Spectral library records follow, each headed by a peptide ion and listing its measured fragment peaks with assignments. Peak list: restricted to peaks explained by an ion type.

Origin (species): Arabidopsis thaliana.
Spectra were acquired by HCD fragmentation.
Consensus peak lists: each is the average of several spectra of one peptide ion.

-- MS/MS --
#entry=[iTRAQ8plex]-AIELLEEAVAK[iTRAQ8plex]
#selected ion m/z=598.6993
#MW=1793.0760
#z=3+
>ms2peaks
102.0547 ... 28 <imm(E)>
241.0808 ... 11 <int. EE-H2O>
243.1332 ... 16 <int. IE>
259.0922 ... 15 <int. EE>
376.2452 ... 53 <b1>
451.3127 ... 39 <y1>
489.3304 ... 31 <b2>
522.3513 ... 35 <y2>
618.3725 ... 100 <b3>
621.4196 ... 8 <y3>
703.4650 ... 6 <a4>
731.4562 ... 55 <b4>
844.5411 ... 16 <b5>
Est. probability: 99%

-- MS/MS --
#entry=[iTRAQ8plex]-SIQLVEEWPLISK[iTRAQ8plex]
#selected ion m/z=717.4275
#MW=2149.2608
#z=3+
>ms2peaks
102.0549 ... 7 <imm(E)>
159.0916 ... 100 <imm(W)>
183.1492 ... 40 <int. PL-CO>
211.1438 ... 26 <int. PL>
229.1190 ... 6 <int. VE>
241.0808 ... 5 <int. EE-H2O>
259.0919 ... 6 <int. EE>
305.2107 ... 9 <whole tag>
392.2422 ... 23 <b1>
451.3154 ... 26 <y1>
477.3283 ... 6 <a2>
487.3141 ... 7 <b2-H2O>
505.3253 ... 21 <b2>
538.3479 ... 34 <y2>
633.3845 ... 69 <b3>
651.4300 ... 20 <y3>
746.4693 ... 47 <b4>
764.5136 ... 6 <y4>
845.5399 ... 19 <b5>
861.5705 ... 13 <y5>
862.5626 ... 5 <y5 isotope>
974.5837 ... 16 <b6>
1103.6191 ... 11 <b7>
Est. probability: 99%

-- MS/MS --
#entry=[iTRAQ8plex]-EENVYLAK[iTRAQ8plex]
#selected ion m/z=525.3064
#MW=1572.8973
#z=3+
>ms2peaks
136.0746 ... 100 <imm(Y)>
305.2062 ... 9 <whole tag>
434.2478 ... 26 <b1>
451.3118 ... 40 <y1>
452.3074 ... 9 <y1 isotope>
522.3477 ... 18 <y2>
535.2951 ... 6 <a2>
563.2904 ... 12 <b2>
677.3367 ... 41 <b3>
776.3934 ... 7 <b4>
Est. probability: 99%